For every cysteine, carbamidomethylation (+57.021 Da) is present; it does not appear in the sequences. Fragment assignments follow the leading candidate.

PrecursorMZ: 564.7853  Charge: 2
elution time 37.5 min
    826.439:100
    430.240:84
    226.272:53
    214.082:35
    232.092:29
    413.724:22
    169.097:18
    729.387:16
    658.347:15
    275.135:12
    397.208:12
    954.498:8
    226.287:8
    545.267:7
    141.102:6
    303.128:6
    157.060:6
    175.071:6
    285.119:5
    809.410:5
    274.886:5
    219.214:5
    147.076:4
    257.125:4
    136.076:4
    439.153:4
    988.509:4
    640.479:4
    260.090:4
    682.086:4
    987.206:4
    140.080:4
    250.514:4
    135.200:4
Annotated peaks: 141.102 (int(AP-CO)) | 147.076 (a2) | 157.060 (b2-H2O) | 169.097 (int(AP)) | 175.071 (b2) | 214.082 (b3-H2O) | 232.092 (b3) | 275.135 (a4) | 285.119 (b4-H2O) | 303.128 (b4) | 397.208 (int(PALD)) | 413.724 (y8++) | 430.240 (y4) | 545.267 (y5) | 658.347 (y6) | 729.387 (y7) | 809.410 (y8-NH3) | 826.439 (y8) | 954.498 (y10)
Best hit: SSGAPALDPASR (firm)
Modifications: none | Formula: C46H77N15O18 | Calculated monoisotopic mass: 1127.5571 Da | Matched intensity: 78% | From protein: Uncharacterized protein (CHLRE_01g001100v5, A0A2K3E4N7) | Species: Chlamydomonas reinhardtii | Order not shown by the fragments: P9-R12

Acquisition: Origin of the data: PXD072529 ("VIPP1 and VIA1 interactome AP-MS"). Organisms in this study: Synechocystis sp. PCC 6803 and Chlamydomonas reinhardtii. Experimental condition: extract: co-immunoprecipitation eluate, in-gel trypsin digest. The proteins underwent trypsin digestion. Fragmentation technique: HCD.